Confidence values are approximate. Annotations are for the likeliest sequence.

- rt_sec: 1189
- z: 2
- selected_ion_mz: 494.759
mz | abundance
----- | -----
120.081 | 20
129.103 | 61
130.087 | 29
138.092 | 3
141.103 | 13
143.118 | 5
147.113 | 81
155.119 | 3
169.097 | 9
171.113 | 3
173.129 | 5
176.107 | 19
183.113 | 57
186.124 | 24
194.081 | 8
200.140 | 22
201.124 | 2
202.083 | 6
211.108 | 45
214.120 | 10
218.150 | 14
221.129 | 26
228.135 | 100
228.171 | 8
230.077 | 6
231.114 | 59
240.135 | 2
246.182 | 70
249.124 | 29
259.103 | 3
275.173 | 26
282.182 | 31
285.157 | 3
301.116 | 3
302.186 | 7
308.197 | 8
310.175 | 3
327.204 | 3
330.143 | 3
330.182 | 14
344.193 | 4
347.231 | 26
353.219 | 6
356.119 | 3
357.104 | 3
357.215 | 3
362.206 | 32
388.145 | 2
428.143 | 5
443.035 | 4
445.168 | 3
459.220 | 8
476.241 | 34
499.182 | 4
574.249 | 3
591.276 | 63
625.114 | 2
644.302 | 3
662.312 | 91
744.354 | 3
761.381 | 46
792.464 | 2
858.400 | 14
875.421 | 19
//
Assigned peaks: {"y1": 147.113, "y2": 218.150, "y3": 275.173, "y4": 362.206, "y6": 591.276, "y7": 662.312, "y8": 761.381, "y9": 875.421, "b2": 228.135, "b3": 327.204, "y1-H2O": 129.103, "y1-NH3": 130.087, "y2-NH3": 201.124, "y4-H2O": 344.193, "y5-NH3": 459.220, "y6-NH3": 574.249, "y7-H2O": 644.302, "y8-NH3": 744.354, "y9-NH3": 858.400, "b2-NH3": 211.108, "b3-NH3": 310.175, "a2": 200.140, "int(VA-CO)": 143.118, "int(VA)": 171.113, "int(NV-CO)": 186.124, "int(NS)": 202.083, "int(NV)": 214.120, "int(DN)": 230.077, "int(NSG)": 259.103, "int(NVA)": 285.157, "int(ADN)": 301.116, "int(NSGA)": 330.143, "int(ADNS)": 388.145}
Peptide candidates:
  LNVADNSGAK [0.99]
Elemental formula: C40H69N13O16
Calculated monoisotopic mass: 987.4985 Da
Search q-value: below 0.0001
Precursor neutral mass: 987.503 Da
Order not shown by the fragments: D5-N6

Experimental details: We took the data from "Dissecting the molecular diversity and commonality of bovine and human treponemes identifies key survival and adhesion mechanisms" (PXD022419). Conditions of this sample: material: cell pellet. Digestion of the proteins employed trypsin. Mass spectrometer: Q Exactive.